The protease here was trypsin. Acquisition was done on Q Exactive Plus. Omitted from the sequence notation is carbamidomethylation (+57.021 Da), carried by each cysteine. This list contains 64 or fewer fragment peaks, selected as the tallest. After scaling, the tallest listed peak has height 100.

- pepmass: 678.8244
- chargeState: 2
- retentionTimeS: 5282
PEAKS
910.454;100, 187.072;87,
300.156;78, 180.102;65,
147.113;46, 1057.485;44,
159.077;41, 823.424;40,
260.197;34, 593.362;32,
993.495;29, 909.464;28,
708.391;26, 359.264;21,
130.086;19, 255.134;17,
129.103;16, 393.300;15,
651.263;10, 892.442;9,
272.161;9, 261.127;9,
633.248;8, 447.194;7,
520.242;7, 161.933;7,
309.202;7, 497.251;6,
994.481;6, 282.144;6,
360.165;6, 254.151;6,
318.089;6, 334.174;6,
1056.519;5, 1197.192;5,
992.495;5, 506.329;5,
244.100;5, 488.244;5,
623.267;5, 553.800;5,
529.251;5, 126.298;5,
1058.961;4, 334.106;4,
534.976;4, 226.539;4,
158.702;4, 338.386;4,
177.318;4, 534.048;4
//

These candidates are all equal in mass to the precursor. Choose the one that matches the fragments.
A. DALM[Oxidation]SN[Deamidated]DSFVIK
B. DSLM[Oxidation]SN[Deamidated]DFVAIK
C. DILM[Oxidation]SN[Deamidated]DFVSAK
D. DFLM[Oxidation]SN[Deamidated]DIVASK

A: DALM[Oxidation]SN[Deamidated]DSFVIK.

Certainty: 0.99
Fragment ions:
- y1-H2O, 129.10
- y1-NH3, 130.09
- y1, 147.11
- a2, 159.08
- b2, 187.07
- y2, 260.20
- internal LM[Oxidation], 261.13
- a3, 272.16
- b3-H2O, 282.14
- b3, 300.16
- internal SFV, 334.17
- y3, 359.26
- b4, 447.19
- y9-CH4SO^2+, 497.25
- y4, 506.33
- y9-H2O^2+, 520.24
- y9^2+, 529.25
- y5, 593.36
- y6, 708.39
- y7, 823.42
- y8-H2O, 892.44
- y8, 910.45
- y9-CH4SO, 993.50
- y9, 1057.49